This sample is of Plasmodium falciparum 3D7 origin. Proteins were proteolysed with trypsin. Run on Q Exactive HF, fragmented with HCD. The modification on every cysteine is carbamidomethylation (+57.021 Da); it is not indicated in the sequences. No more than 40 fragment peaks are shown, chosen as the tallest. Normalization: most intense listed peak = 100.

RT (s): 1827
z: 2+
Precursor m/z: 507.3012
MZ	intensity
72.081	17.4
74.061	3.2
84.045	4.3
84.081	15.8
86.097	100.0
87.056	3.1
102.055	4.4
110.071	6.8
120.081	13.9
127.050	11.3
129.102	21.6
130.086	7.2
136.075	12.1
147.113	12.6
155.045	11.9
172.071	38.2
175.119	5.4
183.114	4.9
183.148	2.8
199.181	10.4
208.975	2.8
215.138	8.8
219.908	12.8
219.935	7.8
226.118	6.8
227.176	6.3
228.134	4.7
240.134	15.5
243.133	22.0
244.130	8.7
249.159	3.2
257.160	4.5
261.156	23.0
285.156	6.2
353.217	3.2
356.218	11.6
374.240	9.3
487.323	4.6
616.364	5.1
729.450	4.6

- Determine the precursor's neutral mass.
  1012.588 Da, from (m/z − 1.00728) × 2.

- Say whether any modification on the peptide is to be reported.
  None to report.

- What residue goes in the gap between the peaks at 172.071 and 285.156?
  Measured gap 113.085 versus residue mass 113.084: a match to leucine or isoleucine (L/I).

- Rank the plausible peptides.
  GNILEIINK, high, 99%

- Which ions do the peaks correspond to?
  147.113 y1 | 261.156 y2 | 374.240 y3 | 487.323 y4 | 616.364 y5 | 729.450 y6 | 172.071 b2 | 285.156 b3 | 129.102 y1-H2O | 130.086 y1-NH3 | 244.130 y2-NH3 | 155.045 b2-NH3 | 257.160 a3 | 199.181 IL-CO internal | 215.138 LE-CO internal | 227.176 IL internal | 228.134 NI internal | 243.133 LE internal | 356.218 ILE internal | 84.045 imm E-H2O | 84.081 imm K-NH3 | 86.097 imm L/I | 87.056 imm N | 102.055 imm E

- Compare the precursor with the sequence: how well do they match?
  Referenced to the computed m/z of 507.3031, the error is -3.8 ppm.